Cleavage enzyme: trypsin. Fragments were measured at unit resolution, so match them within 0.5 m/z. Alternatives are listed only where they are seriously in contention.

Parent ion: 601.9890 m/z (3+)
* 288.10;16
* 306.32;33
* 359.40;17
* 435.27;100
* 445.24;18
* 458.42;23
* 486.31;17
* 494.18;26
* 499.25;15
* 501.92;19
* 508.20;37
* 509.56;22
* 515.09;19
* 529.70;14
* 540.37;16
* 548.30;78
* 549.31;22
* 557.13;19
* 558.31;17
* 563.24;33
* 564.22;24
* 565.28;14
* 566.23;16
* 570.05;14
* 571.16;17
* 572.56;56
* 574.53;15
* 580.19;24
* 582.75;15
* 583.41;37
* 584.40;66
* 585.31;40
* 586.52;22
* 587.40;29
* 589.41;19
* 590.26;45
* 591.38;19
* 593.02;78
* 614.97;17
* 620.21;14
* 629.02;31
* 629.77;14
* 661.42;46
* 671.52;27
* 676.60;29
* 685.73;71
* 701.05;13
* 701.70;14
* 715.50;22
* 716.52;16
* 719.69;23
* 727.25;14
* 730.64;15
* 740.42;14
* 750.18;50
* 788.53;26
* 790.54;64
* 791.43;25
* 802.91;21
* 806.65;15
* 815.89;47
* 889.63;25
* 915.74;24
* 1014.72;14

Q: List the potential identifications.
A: {"EKGLTGESLVELLEMR": "99%"}

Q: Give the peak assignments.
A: 435.27 is y3, 548.30 is y4, 685.73 is b13^2, 790.54 is y6, 572.56 is b11^2, 750.18 is b14^2, 815.89 is b15^2, 661.42 is y5, 508.20 is b10^2, 306.32 is y2, 629.02 is b12^2, 791.43 is y6 M+1, 889.63 is y7, 915.74 is b9, 458.42 is b9^2, 549.31 is y4 M+1, 715.50 is b7, 501.92 is y8^2, 1014.72 is b10

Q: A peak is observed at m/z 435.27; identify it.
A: m/z 435.27, ion y3, the last 3 residues (EMR), charge 1+.

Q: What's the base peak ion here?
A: m/z: 435.27 | Ion: y3 | Description: the last 3 residues (EMR), charge 1+

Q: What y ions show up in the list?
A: y2, y3, y4, y5, y6, y7 and y8.